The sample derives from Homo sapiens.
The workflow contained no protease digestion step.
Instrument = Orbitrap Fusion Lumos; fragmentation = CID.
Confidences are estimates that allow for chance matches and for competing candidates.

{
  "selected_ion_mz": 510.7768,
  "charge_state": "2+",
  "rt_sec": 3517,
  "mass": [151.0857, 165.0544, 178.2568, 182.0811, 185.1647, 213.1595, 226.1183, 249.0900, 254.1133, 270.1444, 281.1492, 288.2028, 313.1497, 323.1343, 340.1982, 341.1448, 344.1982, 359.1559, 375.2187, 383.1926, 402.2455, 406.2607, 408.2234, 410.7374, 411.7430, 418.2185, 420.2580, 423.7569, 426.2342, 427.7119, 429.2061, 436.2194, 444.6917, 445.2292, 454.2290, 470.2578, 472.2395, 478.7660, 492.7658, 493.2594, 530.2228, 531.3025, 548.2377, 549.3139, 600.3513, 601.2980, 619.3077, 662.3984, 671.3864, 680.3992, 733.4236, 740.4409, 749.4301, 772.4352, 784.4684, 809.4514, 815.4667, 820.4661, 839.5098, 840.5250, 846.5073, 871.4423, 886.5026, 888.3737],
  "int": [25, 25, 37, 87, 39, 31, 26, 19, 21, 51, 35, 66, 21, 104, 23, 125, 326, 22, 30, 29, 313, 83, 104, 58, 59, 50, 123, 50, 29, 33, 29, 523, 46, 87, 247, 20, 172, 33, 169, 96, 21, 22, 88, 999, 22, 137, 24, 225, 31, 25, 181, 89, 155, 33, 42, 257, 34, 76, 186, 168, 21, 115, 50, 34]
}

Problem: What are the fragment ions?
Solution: b3-H2O 254.1133 | y2 288.2028 | b4-H2O 341.1448 | b4 359.1559 | y6^2+ 375.2187 | y3 402.2455 | y7^2+ 410.7374 | int. FNR 418.2185 | b8-H2O^2+ 436.2194 | b8^2+ 445.2292 | b5-H2O 454.2290 | b5 472.2395 | y4-H2O 531.3025 | y4 549.3139 | b6-H2O 601.2980 | b6 619.3077 | y5 662.3984 | y6 749.4301 | y7 820.4661 | b8-H2O 871.4423

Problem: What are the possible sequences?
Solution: EAASLFNRI, probability 0.99